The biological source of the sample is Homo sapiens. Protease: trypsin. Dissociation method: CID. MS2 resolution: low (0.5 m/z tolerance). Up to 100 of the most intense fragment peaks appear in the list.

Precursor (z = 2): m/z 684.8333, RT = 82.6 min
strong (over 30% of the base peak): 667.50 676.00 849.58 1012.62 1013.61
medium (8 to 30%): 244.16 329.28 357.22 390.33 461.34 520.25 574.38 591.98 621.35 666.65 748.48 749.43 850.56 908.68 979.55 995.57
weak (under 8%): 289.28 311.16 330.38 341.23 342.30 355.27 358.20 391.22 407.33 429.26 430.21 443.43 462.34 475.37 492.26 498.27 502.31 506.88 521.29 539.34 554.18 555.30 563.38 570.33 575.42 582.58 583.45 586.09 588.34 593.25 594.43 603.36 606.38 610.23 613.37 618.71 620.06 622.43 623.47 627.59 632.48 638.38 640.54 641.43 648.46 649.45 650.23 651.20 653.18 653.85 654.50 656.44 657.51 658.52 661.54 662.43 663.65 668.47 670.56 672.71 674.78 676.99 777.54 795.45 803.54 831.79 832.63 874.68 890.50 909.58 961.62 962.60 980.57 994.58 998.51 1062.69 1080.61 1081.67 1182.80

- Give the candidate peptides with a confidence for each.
  DAGIYTC[Propionamide]IATNR
Match probability: 0.90

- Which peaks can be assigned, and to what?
  289.28: y2
390.33: y3
461.34: y4
574.38: y5
748.48: y6
849.58: y7
1012.62: y8
506.88: y8 2+
563.38: y9 2+
591.98: y10 2+
244.16: b3
357.22: b4
520.25: b5
621.35: b6
795.45: b7
908.68: b8
979.55: b9
1080.61: b10
994.58: y8-H2O
995.57: y8-NH3
603.36: b6-H2O
890.50: b8-H2O
961.62: b9-H2O
329.28: a4
492.26: a5
676.00: parent-H2O 2+
358.20: b4 13C
391.22: y3 13C
462.34: y4 13C
521.29: b5 13C
575.42: y5 13C
622.43: b6 13C
749.43: y6 13C
850.56: y7 13C
909.58: b8 13C
962.60: b9-H2O 13C
980.57: b9 13C
1013.61: y8 13C
1081.67: b10 13C

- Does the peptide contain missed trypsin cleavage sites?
  None present.

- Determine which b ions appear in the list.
  b3, b4, b5, b6, b7, b8, b9 and b10.

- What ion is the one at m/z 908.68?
  m/z 908.68 is labelled b8, which refers to the first 8 residues (DAGIYTCI), charge 1+.